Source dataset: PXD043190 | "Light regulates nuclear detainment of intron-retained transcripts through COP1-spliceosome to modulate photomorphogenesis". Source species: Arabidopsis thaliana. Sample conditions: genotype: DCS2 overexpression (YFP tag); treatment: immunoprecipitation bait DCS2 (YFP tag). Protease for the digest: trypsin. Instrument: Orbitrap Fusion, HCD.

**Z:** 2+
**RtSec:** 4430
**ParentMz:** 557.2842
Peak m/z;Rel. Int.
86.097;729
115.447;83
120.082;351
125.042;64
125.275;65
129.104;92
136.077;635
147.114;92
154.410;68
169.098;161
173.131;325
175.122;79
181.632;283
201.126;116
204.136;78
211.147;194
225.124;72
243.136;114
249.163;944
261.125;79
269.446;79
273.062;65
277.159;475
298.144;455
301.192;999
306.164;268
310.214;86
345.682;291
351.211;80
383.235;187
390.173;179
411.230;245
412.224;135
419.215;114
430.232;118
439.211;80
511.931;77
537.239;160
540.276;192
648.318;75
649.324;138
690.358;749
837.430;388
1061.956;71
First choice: LYFPYEPGK
Estimated confidence: 0.99
Mods: none | Chemical formula: C56H76N10O14 | Calculated monoisotopic mass: 1112.5542 Da | Backbone bonds with an ion: 6 of 8 | Precursor neutral mass: 1112.554 Da | Stretches of unproven order: L1-Y2, P4-Y5
What each peak is:
86.10	immonium L/I
120.08	immonium F
129.10	y1-H2O
136.08	immonium Y
147.11	y1
204.14	y2
249.16	a2
261.13	int(PY)
277.16	b2
301.19	y3
345.68	y6^2
390.17	int(PYE)
412.22	y4-H2O
419.22	y7^2
430.23	y4
537.24	int(FPYE)
690.36	y6
837.43	y7